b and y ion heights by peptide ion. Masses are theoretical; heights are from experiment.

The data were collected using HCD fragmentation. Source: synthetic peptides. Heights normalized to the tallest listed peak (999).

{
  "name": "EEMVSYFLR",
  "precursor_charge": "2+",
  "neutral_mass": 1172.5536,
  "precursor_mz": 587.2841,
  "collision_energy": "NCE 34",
  "ms2": [[175.119,999,"y1+"],[259.092,78,"b2+"],[288.203,363,"y2+"],[598.335,44,"y4+"],[685.367,291,"y5+"],[784.435,137,"y6+"],[915.476,78,"y7+"]]
}

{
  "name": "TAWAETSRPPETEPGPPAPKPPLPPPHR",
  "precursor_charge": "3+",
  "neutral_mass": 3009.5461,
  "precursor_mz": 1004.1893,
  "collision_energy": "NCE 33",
  "ms2": [[175.119,683,"y1+"],[302.172,144,"y5++"],[359.171,157,"b3+"],[455.767,617,"y8++"],[506.283,119,"y4+"],[603.336,526,"y5+"],[700.912,232,"y13++"],[777.949,936,"y15++"],[813.473,228,"y7+"],[903.432,480,"b8+"],[910.526,999,"y8+"],[1054.568,140,"y20++"],[1135.673,719,"y10+"],[1326.698,169,"y25++"],[1456.670,825,"b13+"],[1610.745,273,"b15+"],[1875.887,257,"b18+"]]
}

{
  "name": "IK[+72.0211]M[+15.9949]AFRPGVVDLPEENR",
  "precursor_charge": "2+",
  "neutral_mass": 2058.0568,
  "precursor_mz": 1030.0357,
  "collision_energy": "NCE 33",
  "ms2": [[175.119,399,"y1+"],[289.162,270,"y2+"],[314.207,69,"b2+"],[418.204,78,"y3+"],[644.300,131,"y5+"],[757.384,999,"y6+"],[989.524,158,"b8+"],[1224.622,351,"y11+"],[1302.688,208,"b11+"]]
}

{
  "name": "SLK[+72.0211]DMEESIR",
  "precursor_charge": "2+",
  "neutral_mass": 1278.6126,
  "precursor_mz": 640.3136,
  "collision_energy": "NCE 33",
  "ms2": [[175.119,999,"y1+"],[201.123,321,"b2+"],[288.203,80,"y2+"],[375.235,116,"y3+"],[401.239,118,"b3+"],[504.278,127,"y4+"],[633.320,97,"y5+"],[764.361,383,"y6+"],[879.388,810,"y7+"],[1079.504,595,"y8+"],[1105.508,464,"b9+"]]
}

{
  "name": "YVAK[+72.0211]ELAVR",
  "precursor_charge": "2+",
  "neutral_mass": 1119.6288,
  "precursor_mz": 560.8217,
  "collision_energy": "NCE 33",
  "ms2": [[175.119,94,"y1+"],[263.139,161,"b2+"],[274.187,30,"y2+"],[294.179,2,"y5++"],[334.176,20,"b3+"],[345.224,65,"y3+"],[394.237,42,"y6++"],[429.756,33,"y7++"],[458.309,126,"y4+"],[479.290,8,"y8++"],[534.292,5,"b4+"],[587.351,271,"y5+"],[663.335,3,"b5+"],[787.467,216,"y6+"],[858.504,999,"y7+"],[957.573,92,"y8+"]]
}